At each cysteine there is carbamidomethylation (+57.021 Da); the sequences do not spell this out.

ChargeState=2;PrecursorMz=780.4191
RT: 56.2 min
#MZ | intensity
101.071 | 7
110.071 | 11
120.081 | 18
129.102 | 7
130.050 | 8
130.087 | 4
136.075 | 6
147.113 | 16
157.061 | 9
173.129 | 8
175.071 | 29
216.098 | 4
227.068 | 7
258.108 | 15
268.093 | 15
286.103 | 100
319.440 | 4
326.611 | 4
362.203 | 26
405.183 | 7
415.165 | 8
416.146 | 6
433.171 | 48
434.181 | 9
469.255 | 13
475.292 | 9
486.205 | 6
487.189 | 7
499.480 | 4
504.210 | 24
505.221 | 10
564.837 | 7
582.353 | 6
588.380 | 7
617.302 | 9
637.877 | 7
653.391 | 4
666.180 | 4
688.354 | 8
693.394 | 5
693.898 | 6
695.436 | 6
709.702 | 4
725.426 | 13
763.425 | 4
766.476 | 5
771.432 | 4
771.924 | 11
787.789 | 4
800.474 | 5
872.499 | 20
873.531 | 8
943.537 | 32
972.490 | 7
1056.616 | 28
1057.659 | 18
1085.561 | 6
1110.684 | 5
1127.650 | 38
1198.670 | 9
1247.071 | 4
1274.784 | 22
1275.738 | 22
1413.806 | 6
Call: [+42.0106]-DQFALAFHLISQK, very high
Calculated monoisotopic mass: 1558.8144 Da
Error: +5.9 ppm
Explained intensity: 67%
Backbone bonds with an ion: 10 of 12
Source protein: Epidermal growth factor receptor substrate 15 (EPS15, P42566)
Position in protein: 280-292
Precursor neutral mass: 1558.824 Da
Residues whose order the peaks leave open: D1-Q2, S11-Q12
Assigned peaks: 286.103 b2, 433.171 b3, 1127.650 y10, 943.537 y8, 1056.616 y9, 362.203 y3, 504.210 b4, 872.499 y7, 120.081 Imm-F, 147.113 y1, 258.108 a2, 268.093 b2-H2O, 469.255 internal LAFH, 725.426 y6, 110.071 Imm-H, 617.302 b5, 475.292 y4, 130.050 a1, 415.165 b3-H2O, 588.380 y5, 129.102 y1-H2O, 101.071 Imm-Q, 637.877 y11++, 405.183 a3, 487.189 b4-NH3, 693.898 y12-NH3++ isotope, 416.146 b3-NH3, 1085.561 b9, 486.205 b4-H2O, 693.394 y12-NH3++, 130.087 y1-NH3, 216.098 internal SQ

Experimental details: This sample is of Homo sapiens origin. Digestion enzyme: trypsin. Spectra were acquired by HCD fragmentation.